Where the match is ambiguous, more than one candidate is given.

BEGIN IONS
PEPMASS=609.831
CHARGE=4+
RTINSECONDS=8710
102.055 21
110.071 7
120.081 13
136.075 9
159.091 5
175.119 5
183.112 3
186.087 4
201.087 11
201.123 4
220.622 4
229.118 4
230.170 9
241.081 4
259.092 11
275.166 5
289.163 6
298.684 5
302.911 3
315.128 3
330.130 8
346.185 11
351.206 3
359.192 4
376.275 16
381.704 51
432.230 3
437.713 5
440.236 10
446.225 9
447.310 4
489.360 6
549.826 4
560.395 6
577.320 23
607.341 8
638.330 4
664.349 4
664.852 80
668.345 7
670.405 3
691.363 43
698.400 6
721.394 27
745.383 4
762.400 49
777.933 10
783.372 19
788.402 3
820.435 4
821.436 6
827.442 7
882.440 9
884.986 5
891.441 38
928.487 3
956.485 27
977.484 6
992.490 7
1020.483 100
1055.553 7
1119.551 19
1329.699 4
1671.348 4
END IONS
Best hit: [+229.1629]-TRLQQELDDLLVDLDHQR
Confidence in the match: very strong
Alternatives: nothing close
PTMs: a TMT 6/10/11-plex tag on the N-terminus
Formula: C101[13C]4H175N30[15N]O35
Monoisotopic mass: 2435.2971 Da
Intensity explained: 28%
Cleavages seen: 9 of 17
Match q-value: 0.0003
From protein: Myosin-9 (MYH9, A0ABI7YXZ1)
Residues: 1437-1454
Protein's organism: Felis catus
Observed mass: 2435.295 Da
Order not shown by the fragments: T1-L7, L14-D15, H16-Q17
Annotation: immonium E 102.055, immonium H 110.071, y1 175.119, y3++ 220.622, tag ion 230.170, y3 440.236, b7++ 549.826, b8++ 607.341, b9++ 664.852, y5 668.345, b10++ 721.394, b11++ 777.933, y6 783.372, y7 882.440, b13++ 884.986

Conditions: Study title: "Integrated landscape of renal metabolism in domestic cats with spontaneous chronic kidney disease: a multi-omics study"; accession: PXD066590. This one is from Felis catus. The sample: material: kidney cortex. Proteins were proteolysed with trypsin. Acquisition instrument: Orbitrap Fusion Lumos.